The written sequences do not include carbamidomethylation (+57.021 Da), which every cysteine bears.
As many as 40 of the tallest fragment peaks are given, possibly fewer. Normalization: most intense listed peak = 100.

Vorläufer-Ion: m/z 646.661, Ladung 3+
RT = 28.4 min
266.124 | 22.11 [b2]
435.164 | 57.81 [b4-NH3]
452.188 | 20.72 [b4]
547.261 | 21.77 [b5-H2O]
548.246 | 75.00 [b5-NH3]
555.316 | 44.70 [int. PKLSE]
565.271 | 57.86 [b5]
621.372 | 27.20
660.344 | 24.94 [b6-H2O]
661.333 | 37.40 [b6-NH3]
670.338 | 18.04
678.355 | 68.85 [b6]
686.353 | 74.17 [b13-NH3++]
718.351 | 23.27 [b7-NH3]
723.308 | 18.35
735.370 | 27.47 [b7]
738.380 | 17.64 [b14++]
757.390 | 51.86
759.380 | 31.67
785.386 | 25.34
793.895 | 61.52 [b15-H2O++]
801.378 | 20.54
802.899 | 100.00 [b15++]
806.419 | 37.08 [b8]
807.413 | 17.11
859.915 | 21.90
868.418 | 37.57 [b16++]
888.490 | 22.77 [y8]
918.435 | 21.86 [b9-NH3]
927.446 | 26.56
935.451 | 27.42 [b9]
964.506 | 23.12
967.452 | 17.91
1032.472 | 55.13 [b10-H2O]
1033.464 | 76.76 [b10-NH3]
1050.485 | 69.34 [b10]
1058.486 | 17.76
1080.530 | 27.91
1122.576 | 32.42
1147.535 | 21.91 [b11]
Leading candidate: QHDALLGAEDPKLSEMAL
Confidence: 99%
PTMs: none | Chemical formula: C83H136N22O29S | Calculated monoisotopic mass: 1936.9564 Da | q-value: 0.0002 | Protein: Propionyl-CoA carboxylase, alpha subunit (pccA, Q1DDA2) | Protein positions: 445-462 | Organism: Myxococcus xanthus | Measured neutral mass: 1936.961 Da | Cleavage: one end was not made by the enzyme | Order not fixed by the main ion series: Q1-H2, D3-A4, K12-S14, A17-L18

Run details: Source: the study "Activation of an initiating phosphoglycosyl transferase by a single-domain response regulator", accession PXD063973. Origin (species): Myxococcus xanthus DK 1622. Digestion enzyme: trypsin. These are HCD spectra acquired on Orbitrap Exploris 480.